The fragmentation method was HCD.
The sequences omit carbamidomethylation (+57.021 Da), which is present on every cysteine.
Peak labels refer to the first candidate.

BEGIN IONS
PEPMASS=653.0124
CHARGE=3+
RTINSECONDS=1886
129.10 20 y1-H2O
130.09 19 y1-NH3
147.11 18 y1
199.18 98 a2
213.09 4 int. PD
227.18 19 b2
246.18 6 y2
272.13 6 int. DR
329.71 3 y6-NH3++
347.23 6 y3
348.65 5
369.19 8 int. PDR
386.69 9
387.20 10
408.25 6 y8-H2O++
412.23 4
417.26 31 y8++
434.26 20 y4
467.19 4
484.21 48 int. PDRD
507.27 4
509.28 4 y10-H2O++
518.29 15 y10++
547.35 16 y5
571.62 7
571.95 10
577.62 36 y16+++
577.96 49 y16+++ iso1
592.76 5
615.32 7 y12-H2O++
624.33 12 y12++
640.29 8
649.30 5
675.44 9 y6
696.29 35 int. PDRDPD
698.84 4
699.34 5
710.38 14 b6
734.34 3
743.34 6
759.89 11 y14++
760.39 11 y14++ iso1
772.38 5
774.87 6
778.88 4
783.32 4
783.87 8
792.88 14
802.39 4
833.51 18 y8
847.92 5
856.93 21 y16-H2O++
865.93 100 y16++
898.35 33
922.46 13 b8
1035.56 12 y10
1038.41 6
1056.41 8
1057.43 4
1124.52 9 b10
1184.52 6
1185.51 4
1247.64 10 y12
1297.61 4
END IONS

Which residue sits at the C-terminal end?
Lysine, K.

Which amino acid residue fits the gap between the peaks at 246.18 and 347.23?
The spacing of 101.05 matches threonine (T), whose residue mass is 101.05.

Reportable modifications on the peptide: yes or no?
No.

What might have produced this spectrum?
LLPDRDPDSDGTKISTVK
Assignment confidence: 99%
Runners-up: none in contention